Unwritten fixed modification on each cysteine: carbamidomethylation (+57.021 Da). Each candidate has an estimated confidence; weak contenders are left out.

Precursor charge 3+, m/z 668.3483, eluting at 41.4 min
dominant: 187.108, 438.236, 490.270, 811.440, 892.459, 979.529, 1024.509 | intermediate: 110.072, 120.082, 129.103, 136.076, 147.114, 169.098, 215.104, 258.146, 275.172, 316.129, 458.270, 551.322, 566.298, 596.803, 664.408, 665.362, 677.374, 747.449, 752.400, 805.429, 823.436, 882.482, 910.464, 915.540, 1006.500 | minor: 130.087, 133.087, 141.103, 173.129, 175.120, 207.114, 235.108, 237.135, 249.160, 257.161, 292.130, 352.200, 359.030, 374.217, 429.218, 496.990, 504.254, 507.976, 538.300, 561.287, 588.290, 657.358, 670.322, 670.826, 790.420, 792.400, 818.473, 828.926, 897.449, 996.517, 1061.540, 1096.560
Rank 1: DVTLHVSASNPAM[+15.9949]LLYQK
ID confidence: very strong, 99%
Next best: none close
Modifications: oxidation on M13
Chemical formula: C88H143N23O28S
Calculated mass: 2002.0194 Da
Intensity explained: 77%
Backbone bonds with an ion: 14 of 17
Species: Homo sapiens
Interpreted peaks: 110.07 is imm H; 129.10 is y1-H2O; 130.09 is y1-NH3; 136.08 is imm Y; 141.10 is int PA-CO; 147.11 is y1; 169.10 is int PA; 187.11 is a2; 215.10 is b2; 237.14 is int HV; 257.16 is y2-H2O; 258.15 is y2-NH3; 275.17 is y2; 292.13 is int YQ; 352.20 is int TLH; 429.22 is int PAM[+15.9949]L; 438.24 is y3; 458.27 is y8-CH4SO^2; 490.27 is y8^2; 538.30 is a5; 551.32 is y4; 561.29 is b11^2; 566.30 is b5; 588.29 is b12-NH3^2; 596.80 is b12^2; 664.41 is y5; 665.36 is b6; 670.32 is b13^2; 670.83 is b13^2 13C; 752.40 is b7; 805.43 is b8-H2O; 811.44 is y6; 823.44 is b8; 882.48 is y7; 892.46 is b9-H2O; 910.46 is b9; 979.53 is y8; 996.52 is a10; 1006.50 is b10-H2O; 1024.51 is b10

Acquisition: The sample under study is from Homo sapiens. Digested with trypsin. The experiment used HCD for fragmentation.